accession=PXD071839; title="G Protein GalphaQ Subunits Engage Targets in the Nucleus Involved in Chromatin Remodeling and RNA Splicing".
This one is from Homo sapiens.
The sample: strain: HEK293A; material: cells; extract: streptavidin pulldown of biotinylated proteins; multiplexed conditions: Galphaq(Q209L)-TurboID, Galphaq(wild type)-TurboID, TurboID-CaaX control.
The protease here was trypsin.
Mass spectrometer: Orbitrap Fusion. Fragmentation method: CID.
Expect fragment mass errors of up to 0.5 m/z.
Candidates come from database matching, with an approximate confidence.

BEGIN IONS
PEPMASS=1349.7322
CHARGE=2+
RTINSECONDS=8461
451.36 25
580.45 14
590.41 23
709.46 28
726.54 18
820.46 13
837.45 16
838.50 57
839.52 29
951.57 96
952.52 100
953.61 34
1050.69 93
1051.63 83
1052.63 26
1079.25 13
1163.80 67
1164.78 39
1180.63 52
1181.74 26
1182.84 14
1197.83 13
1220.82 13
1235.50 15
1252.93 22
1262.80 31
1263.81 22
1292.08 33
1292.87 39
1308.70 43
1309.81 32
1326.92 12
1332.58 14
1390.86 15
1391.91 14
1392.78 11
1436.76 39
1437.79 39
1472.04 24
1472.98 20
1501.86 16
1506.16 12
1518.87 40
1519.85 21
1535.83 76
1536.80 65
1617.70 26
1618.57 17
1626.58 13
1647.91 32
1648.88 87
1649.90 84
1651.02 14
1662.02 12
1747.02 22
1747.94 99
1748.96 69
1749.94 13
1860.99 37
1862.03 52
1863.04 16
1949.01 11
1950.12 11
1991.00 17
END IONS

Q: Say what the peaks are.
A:
- 451.36: y1
- 580.45: y2
- 709.46: y3
- 838.50: y4
- 951.57: y5
- 1050.69: y6
- 1163.80: y7
- 1262.80: y8
- 1390.86: y9
- 1518.87: y10
- 1647.91: y11
- 1747.02: y12
- 1862.03: y13
- 1949.01: y14
- 590.41: b3
- 837.45: b5
- 952.52: b6
- 1180.63: b8
- 1308.70: b9
- 1436.76: b10
- 1535.83: b11
- 1648.88: b12
- 1747.94: b13
- 1860.99: b14
- 1501.86: y10-17
- 820.46: y4-18 or b5-17
- 839.52: y4 M+1
- 953.61: b6 M+1
- 1164.78: y7 M+1
- 1181.74: b8 M+1
- 1263.81: y8 M+1
- 1309.81: b9 M+1
- 1391.91: y9 M+1
- 1437.79: b10 M+1
- 1519.85: y10 M+1
- 1536.80: b11 M+1
- 1649.90: b12 M+1
- 1748.96: b13 M+1
- 1863.04: y13 M+1
- 1950.12: y14 M+1

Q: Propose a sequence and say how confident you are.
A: [TMTpro]-SVVC[Carbamidomethyl]SDVEQQVIVIEEEK[TMTpro]
Probability: 0.99
Other possibilities: none

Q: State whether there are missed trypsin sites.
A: No missed sites.

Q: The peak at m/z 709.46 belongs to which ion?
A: The ion observed at m/z 709.46 is y3. It represents the last 3 residues (EEK), charge 1+.